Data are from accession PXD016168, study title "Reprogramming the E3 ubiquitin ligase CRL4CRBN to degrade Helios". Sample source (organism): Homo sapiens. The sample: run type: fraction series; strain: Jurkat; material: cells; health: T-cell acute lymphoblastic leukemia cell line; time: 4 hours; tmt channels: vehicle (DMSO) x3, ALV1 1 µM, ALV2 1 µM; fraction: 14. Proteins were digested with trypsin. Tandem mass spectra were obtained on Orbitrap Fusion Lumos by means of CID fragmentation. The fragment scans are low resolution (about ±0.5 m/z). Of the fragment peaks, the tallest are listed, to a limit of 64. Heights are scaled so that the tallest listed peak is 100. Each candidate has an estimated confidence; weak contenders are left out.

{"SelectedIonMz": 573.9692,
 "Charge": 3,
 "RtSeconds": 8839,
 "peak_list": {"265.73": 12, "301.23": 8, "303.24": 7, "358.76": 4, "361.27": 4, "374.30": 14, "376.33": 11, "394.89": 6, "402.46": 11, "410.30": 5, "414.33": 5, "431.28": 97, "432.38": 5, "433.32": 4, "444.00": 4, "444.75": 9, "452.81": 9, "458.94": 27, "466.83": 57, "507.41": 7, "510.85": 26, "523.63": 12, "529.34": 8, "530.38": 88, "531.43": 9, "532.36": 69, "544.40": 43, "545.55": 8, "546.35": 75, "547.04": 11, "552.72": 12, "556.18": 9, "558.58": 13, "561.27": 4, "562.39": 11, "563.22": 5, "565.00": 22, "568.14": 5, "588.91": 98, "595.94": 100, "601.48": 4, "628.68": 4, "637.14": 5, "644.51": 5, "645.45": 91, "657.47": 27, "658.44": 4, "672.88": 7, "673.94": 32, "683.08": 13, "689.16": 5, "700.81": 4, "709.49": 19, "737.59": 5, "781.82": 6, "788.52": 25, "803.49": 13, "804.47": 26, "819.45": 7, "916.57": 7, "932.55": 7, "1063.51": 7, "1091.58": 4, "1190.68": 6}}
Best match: [TMT6plex]-MPAC[Carbamidomethyl]NIM[Oxidation]LLGAQR (likely, 70%) / [TMT6plex]-M[Oxidation]PAC[Carbamidomethyl]NIMLLGAQR (long shot, 25%)
These differ only in where the modification sits.
From protein: U4/U6 small nuclear ribonucleoprotein Prp31 (PRPF31, Q8WWY3)
Species: Homo sapiens
Observed mass: 1718.886 Da
Assignments (best match): 303.24 is y2 | 374.30 is y3 | 431.28 is y4 | 544.40 is y5 | 657.47 is y6 | 804.47 is y7 | 361.27 is b1 | 529.34 is b3 | 803.49 is b5 | 916.57 is b6 | 458.94 is b6^2 | 1063.51 is b7 | 532.36 is b7^2 | 588.91 is b8^2 | 645.45 is b9^2 | 673.94 is b10^2 | 709.49 is b11^2 | 414.33 is y4-NH3 | 402.46 is b5^2 or y7^2 | 432.38 is y4 13C | 545.55 is y5 13C | 658.44 is y6 13C